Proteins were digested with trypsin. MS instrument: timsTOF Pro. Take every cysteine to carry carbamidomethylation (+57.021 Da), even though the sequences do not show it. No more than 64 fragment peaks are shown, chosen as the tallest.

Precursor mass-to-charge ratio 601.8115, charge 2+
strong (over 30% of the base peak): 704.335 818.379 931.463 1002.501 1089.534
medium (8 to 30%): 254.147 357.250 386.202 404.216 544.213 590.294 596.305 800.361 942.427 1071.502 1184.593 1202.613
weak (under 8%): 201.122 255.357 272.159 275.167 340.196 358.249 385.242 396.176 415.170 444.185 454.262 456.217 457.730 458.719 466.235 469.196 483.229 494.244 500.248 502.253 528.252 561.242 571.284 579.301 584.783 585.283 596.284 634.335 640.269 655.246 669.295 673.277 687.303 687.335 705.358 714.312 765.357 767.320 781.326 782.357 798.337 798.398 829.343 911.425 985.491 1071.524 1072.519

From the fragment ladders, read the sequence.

Precursor m/z 601.8115 at 2+ works out to 1201.608 Da neutral mass.

Beginning at water plus a proton (19.018), read the y ions from the C-terminus:
y2 275.167: +256.149 = a gap (could be K + Q, in either order)
y3 404.216: +129.049 = E
y4 590.294: +186.078 = W
y5 704.335: +114.041 = N
y6 818.379: +114.044 = N
y7 931.463: +113.084 = L/I
y8 1002.501: +71.038 = A
y9 1089.534: +87.033 = S
Mass difference, last y ion to MH+: 113.08 = L/I

Stepping through the b ions from the N-terminus, beginning from a proton (1.007):
b2 201.122: +200.115 = a gap (could be L/I + S, or T + V, in either order)
b3 272.159: +71.037 = A
b4 385.242: +113.083 = L/I

Sequence with mass gaps: LSALNNWE<gap 256.149>. L is written for L/I.

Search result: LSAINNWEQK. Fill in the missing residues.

The gap of 256.149 is QK, calculated 256.154.
The peptide's calculated mass is 1201.609 Da.

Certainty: 0.99
Fragment ions:
818.379,y6
1089.534,y9
1002.501,y8
931.463,y7
704.335,y5
590.294,y4
1202.613,parent
254.147,b3-H2O
404.216,y3
357.250,a4
800.361,y6-H2O
544.213,int. NNWE
596.305,b6-NH3
386.202,y3-H2O
415.170,int. NNW
275.167,y2
272.159,b3
385.242,b4
201.122,b2
687.303,y5-NH3
1071.524,y9-H2O
444.185,int. WEQ
911.425,b8-NH3
466.235,y7^2